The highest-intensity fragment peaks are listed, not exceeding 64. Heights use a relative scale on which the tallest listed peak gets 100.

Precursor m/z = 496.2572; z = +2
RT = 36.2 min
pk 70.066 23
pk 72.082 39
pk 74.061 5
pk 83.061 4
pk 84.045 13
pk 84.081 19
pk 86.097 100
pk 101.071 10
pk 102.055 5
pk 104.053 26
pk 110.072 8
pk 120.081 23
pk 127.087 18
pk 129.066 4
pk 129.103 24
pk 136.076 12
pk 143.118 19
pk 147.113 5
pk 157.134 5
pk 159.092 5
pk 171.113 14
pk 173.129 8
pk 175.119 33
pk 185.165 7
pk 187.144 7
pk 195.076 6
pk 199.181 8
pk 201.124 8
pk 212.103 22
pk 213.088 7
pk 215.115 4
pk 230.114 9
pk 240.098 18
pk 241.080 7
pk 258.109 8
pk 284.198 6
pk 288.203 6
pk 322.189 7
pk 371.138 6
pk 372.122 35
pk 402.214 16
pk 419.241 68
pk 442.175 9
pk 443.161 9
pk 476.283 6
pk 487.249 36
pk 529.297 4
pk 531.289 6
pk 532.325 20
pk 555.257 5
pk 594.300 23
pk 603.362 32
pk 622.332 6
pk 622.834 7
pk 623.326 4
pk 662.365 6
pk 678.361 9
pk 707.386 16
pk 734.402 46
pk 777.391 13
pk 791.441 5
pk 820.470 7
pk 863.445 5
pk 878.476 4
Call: QEMAIPFR
Confidence: confident
Bond coverage: 7 of 7
Order not fixed by the main ion series: none
Marked peaks: immonium P (70.066); immonium E-H2O (84.045); immonium L/I (86.097); a1 (101.071); immonium E (102.055); immonium M (104.053); immonium F (120.081); y1 (175.119); a2 (230.114); b2-H2O (240.098); b2-NH3 (241.080); b2 (258.109); y2 (322.189); b3-H2O (371.138); b3-NH3 (372.122); y3-NH3 (402.214); y3 (419.241); b4-H2O (442.175); b4-NH3 (443.161); parent-H2O^2 (487.249); y4 (532.325); b5-H2O (555.257); y5 (603.362); y6 (734.402); y7 (863.445)
Probably mixed in: AVIIGFNTR (2+), giving b2 (171.113); b3 (284.198); y5 (594.300); y6 (707.386); y7 (820.470)

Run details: Source species: Burkholderia sp. H5.7(2011). Sample conditions: strain: SRS-46; genome: SAMN08567954; material: cells; treatment: uranyl nitrate; dose: 1000 µM uranium; time: 1 day; medium: 4 M medium with 0.04% yeast extract. Digest: trypsin. Tandem mass spectra were obtained on Q Exactive.